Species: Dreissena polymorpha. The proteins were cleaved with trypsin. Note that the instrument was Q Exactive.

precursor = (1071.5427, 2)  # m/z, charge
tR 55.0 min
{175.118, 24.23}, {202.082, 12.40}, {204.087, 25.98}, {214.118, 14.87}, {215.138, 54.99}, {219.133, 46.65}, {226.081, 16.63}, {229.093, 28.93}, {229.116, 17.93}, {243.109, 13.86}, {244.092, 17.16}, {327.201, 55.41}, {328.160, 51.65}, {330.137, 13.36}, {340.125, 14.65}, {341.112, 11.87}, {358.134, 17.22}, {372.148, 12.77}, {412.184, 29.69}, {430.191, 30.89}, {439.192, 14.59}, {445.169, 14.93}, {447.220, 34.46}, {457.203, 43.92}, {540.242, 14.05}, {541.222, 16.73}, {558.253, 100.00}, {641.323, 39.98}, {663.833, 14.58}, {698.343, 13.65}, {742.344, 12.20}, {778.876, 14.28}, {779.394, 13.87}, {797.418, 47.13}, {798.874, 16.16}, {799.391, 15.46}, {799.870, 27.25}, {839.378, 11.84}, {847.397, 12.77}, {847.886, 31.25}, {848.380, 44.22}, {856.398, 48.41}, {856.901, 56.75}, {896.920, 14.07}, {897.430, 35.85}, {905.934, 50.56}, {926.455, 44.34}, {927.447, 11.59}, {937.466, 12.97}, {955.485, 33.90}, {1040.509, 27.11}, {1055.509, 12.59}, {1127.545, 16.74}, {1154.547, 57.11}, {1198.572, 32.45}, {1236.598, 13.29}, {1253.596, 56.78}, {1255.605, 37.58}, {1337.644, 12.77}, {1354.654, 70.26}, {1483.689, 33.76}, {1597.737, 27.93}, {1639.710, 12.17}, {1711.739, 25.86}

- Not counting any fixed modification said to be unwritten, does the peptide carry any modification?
  No, none to report.

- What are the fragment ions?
  219.133 y2; 229.116 b2; 430.191 b4; 558.253 b5; 955.485 b9; 1127.545 b11; 1198.572 b12; 1255.605 b13; 1354.654 b14; 1483.689 b15; 742.344 b15^2; 1597.737 b16; 799.391 b16^2; 856.398 b17^2; 905.934 b18^2; 412.184 b4-H2O; 540.242 b5-H2O; 541.222 b5-NH3; 937.466 b9-H2O; 1337.644 b14-NH3; 847.397 b17-H2O^2; 847.886 b17-NH3^2; 896.920 b18-H2O^2; 897.430 b18-NH3^2; 202.082 internal SN; 214.118 internal NV; 215.138 internal IT; 226.081 internal EN-H2O; 229.093 internal NN; 243.109 internal NQ; 244.092 internal EN; 327.201 internal PTK; 328.160 internal NNV; 340.125 internal ENN-H2O; 358.134 internal ENN; 445.169 internal DSNQ; 457.203 internal VENN; 848.380 b17-NH3^2 M+1; 856.901 b17^2 M+1

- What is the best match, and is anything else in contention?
  LDSNQPTKADGAGVENNVITV [confident]

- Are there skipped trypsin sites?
  Missed cleavage count: 1; located after K8.

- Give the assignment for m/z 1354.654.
  At m/z 1354.654 the ion is b14, which denotes the first 14 residues (LDSNQPTKADGAGV), charge 1+.

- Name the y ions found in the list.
  y2.

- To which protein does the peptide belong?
  5'-AMP-activated protein kinase subunit beta-1 (DPMN_093875, A0A9D4L4X5), residues 458 to 478.